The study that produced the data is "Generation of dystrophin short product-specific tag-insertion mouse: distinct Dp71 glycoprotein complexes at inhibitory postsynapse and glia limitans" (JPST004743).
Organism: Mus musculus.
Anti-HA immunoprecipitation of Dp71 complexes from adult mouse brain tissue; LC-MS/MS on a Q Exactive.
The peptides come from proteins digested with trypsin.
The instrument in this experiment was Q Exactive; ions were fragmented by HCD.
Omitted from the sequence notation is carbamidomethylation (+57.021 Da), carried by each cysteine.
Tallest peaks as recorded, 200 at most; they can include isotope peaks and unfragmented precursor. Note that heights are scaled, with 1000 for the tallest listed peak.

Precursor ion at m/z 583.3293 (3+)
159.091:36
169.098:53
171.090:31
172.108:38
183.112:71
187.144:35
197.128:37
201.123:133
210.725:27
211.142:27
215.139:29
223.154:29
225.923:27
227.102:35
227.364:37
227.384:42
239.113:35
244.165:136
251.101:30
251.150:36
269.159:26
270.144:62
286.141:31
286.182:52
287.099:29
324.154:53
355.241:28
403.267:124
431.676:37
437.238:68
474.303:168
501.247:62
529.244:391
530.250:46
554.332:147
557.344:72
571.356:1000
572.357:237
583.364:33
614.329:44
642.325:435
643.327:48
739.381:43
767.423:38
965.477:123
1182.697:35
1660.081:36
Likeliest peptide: DYLHLPPEIVPATLR(+14.02)
ID confidence: good, 90%
Monoisotopic mass: 1746.9669 Da | Cleavages seen: 7 of 14 | Measured neutral mass: 1746.966 Da
Peak assignments:
- 403.267: y3
- 474.303: y4
- 571.356: y5
- 286.182: y5^2+
- 529.244: b4
- 642.325: b5
- 739.381: b6
- 965.477: b8
- 172.108: y1-17
- 554.332: y5-17
- 251.101: a2
- 501.247: a4
- 614.329: a5
- 169.098: internal-PA
- 187.144: internal-TL-28
- 197.128: internal-VP
- 215.139: internal-TL
- 223.154: internal-LH-28
- 227.102: internal-PE
- 251.150: internal-LH
- 270.144: internal-PAT
- 324.154: internal-PPE
- 437.238: internal-LPPE
- 530.250: b4 13C
- 572.357: y5 13C
- 643.327: b5 13C